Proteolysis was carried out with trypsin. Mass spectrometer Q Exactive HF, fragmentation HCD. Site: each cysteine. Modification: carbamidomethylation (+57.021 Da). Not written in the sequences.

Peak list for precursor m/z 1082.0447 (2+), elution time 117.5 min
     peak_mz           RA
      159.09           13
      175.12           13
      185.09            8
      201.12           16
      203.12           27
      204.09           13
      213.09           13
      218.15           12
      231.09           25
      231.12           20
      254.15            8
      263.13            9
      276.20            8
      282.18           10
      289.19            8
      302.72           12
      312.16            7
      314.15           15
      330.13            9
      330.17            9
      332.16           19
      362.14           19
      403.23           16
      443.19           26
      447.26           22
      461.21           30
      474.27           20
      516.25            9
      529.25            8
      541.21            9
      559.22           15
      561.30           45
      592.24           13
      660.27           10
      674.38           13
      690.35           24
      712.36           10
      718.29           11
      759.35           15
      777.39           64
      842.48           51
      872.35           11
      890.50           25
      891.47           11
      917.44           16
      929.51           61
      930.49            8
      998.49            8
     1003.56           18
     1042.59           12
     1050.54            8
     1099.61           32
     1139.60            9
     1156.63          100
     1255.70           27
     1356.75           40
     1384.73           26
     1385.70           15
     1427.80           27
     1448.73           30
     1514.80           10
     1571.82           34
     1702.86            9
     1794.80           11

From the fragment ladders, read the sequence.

The precursor m/z of 1082.0447 at charge 2+ translates to a neutral mass of 2162.075 Da.

y series, read from the C-terminus, starting from water plus a proton (19.018):
y2 218.15: +199.13 = a gap (could be A + K, in either order)
y3 289.19: +71.04 = A
y4 403.23: +114.04 = N
y5 474.27: +71.04 = A
y6 561.30: +87.03 = S
y7 674.38: +113.08 = L/I
y9 842.48: +168.10 = a gap (could be A + P, in either order)
y10 929.51: +87.03 = S
y11 1042.59: +113.08 = L/I
y12 1099.61: +57.02 = G
y13 1156.63: +57.02 = G
y14 1255.70: +99.07 = V
y15 1356.75: +101.05 = T
y16 1427.80: +71.05 = A
The whole peptide (MH+) lies 735.28 above the last y ion, matching a gap that this step does not resolve

The b ladder begins at 1.007 (a proton) and is read from the N-terminus:
b2 231.12: +230.11 = a gap (could be M + V, in either order)
b3 332.16: +101.04 = T
b4 461.21: +129.05 = E
b5 592.24: +131.03 = M

Across the two ladders, b 592.24 to the complement of y 1427.80: 144.05 = a gap (could be G + S, in either order)

The steps fix (230.11 Da)TEM(144.05 Da)ATVGGLS(168.10 Da)LSANA(199.13 Da), where a mass stands for residues that they leave open. I and L are not distinguished.

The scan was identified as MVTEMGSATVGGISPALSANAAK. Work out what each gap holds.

MV weighs 230.109, for the gap of 230.11.
GS weighs 144.053, for the gap of 144.05.
PA weighs 168.090, for the gap of 168.10.
AK weighs 199.132, for the gap of 199.13.
The peptide's calculated mass is 2162.071 Da.

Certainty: confident
Explained peaks: int SP (185.09) | y2-NH3 (201.12) | a2 (203.12) | y2 (218.15) | b2 (231.12) | int PAL (282.18) | y3 (289.19) | int VTE-H2O (312.16) | b3-H2O (314.15) | int VTE (330.17) | b3 (332.16) | y4 (403.23) | b4-H2O (443.19) | b4 (461.21) | y5 (474.27) | y6 (561.30) | b5 (592.24) | y7 (674.38) | b7-H2O (718.29) | y9 (842.48) | y10 (929.51) | y11 (1042.59) | y12 (1099.61) | y13-NH3 (1139.60) | y13 (1156.63) | y14 (1255.70) | y15 (1356.75) | y16 (1427.80) | y17 (1514.80) | y18 (1571.82) | y19 (1702.86)